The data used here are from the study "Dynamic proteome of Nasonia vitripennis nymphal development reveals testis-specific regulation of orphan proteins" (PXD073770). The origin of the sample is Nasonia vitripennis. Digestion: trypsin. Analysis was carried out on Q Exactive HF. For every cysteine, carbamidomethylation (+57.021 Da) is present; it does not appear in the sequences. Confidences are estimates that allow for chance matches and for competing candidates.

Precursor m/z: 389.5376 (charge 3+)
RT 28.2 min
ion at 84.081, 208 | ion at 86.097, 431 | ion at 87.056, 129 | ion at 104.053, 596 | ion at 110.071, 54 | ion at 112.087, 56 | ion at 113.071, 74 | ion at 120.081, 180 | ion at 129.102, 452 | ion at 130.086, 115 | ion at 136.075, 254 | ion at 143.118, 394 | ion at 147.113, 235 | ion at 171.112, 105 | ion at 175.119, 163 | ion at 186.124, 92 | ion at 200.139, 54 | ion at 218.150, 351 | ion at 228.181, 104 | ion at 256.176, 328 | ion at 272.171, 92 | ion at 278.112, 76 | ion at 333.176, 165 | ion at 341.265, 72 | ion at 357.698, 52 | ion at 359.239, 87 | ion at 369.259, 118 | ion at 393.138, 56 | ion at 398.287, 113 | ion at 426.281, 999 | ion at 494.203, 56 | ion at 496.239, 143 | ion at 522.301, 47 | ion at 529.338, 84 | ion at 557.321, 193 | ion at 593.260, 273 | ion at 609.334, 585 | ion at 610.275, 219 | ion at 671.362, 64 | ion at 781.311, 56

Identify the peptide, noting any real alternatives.
  RVLGMNYDAK: 99%

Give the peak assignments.
147.113  y1
218.150  y2
333.176  y3
496.239  y4
256.176  b2
369.259  b3
426.281  b4
557.321  b5
671.362  b6
129.102  y1-H2O
130.086  y1-NH3
200.139  y2-H2O
593.260  y5-NH3
781.311  y7-NH3
120.081  b2-NH3^2
228.181  a2
341.265  a3
398.287  a4
143.118  internal LG-CO
171.112  internal LG
278.112  internal NY
393.138  internal NYD
84.081  immonium K-NH3
86.097  immonium L/I
87.056  immonium N
104.053  immonium M
112.087  immonium R-NH3
136.075  immonium Y

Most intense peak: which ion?
m/z 426.281 is identified as b4, representing the first 4 residues (RVLG), charge 1+.

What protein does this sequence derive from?
Uncharacterized protein (A0A7M7TCF4), residues 407 to 416.